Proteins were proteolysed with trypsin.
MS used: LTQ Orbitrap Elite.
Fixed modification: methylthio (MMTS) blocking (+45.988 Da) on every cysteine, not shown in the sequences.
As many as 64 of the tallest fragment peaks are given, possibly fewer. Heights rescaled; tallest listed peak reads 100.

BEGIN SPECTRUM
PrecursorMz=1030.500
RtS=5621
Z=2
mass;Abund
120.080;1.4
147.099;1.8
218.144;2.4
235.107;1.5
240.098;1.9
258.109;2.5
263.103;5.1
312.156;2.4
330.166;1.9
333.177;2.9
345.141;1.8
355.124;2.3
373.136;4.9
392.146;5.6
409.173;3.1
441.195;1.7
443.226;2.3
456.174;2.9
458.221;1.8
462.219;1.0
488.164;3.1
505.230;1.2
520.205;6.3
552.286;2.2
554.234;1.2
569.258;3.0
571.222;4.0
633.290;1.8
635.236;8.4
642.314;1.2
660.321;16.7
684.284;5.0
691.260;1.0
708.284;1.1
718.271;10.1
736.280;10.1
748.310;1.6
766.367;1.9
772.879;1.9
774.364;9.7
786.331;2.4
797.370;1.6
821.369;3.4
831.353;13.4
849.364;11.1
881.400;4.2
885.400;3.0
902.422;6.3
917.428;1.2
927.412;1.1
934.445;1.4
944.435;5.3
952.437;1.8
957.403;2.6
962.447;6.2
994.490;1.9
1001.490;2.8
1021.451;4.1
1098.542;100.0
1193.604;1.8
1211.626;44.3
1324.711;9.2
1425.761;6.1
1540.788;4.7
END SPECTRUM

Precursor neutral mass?
2058.985 Da, where the mass equals 2 times (m/z − 1.00728).

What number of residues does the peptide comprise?
Length: 18 residues.

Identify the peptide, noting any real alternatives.
FDEQDTILPVQNPTEDAK 90%

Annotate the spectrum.
120.080 is immonium F, 235.107 is a2+, 240.098 is EQ-H2O internal, 258.109 is EQ internal, 263.103 is b2+, 312.156 is DTI-H2O internal, 330.166 is DTI internal, 333.177 is y3+, 345.141 is QDT internal, 355.124 is DEQ-H2O internal, 373.136 is DEQ internal, 392.146 is b3+, 458.221 is QDTI internal, 462.219 is y4+, 488.164 is DEQD internal, 520.205 is b4+, 635.236 is b5+, 642.314 is y6-H2O+, 660.321 is y6+, 708.284 is a6+, 718.271 is b6-H2O+, 736.280 is b6+, 774.364 is y7+, 821.369 is a7+, 831.353 is b7-H2O+, 849.364 is b7+, 885.400 is y8-NH3+, 902.422 is y8+, 944.435 is b8-H2O+, 962.447 is b8+, 1001.490 is y9+, 1098.542 is y10+, 1211.626 is y11+, 1324.711 is y12+, 1425.761 is y13+, 1540.788 is y14+

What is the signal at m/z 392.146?
That peak, m/z 392.146, is b3+: the first 3 residues (FDE), charge 1+.